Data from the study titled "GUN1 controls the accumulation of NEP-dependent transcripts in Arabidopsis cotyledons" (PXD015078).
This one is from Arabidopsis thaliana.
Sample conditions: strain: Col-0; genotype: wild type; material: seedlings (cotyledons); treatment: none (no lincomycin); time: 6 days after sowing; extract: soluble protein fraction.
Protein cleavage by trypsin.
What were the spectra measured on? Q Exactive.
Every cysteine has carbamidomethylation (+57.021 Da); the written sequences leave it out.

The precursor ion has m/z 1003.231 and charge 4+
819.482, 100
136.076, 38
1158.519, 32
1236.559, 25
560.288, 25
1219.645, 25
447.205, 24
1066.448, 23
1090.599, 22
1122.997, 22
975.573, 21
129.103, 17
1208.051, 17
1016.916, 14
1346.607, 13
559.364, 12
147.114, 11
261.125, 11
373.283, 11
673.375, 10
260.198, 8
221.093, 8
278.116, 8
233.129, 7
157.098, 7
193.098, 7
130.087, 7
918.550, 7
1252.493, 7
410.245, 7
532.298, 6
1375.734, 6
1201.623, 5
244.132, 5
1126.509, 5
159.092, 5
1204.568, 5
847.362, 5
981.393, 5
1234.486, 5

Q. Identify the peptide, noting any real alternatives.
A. SGVYTDSHCGSTPM[Oxidation]DVNHAVLAVGYGVEDGVPYWLIK (confident)

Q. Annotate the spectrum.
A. y6 (819.48); imm(Y) (136.08); b22++ (1158.52); b24++ (1236.56); internal PYWL (560.29); y10 (1219.65); internal PYW (447.21); b20++ (1066.45); y9 (1090.60); b21++ (1123.00); y8 (975.57); y1-H2O (129.10); b23++ (1208.05); b19++ (1016.92); b26++ (1346.61); y4 (559.36); y1 (147.11); internal PY (261.13); y3 (373.28); internal PYWLI (673.38); y2 (260.20); internal GY (221.09); internal GYG (278.12); internal PY-CO (233.13); internal GV (157.10); internal GY-CO (193.10); y1-NH3 (130.09); y7 (918.55); b12 (1252.49); y6++ (410.25); y12 (1375.73); y10-H2O (1201.62); b3 (244.13); imm(W) (159.09); b8 (847.36); b18++ (981.39); b12-H2O (1234.49)

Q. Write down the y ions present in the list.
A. y1, y2, y3, y4, y6, y7, y8, y9, y10 and y12.

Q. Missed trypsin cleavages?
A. It has none.

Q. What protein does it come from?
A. Thiol protease aleurain (ALEU, Q8H166), residues 288 to 324 (other genes whose proteins hold it: 2).

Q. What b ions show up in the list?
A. b3, b8, b12, b18, b19, b20, b21, b22, b23, b24 and b26.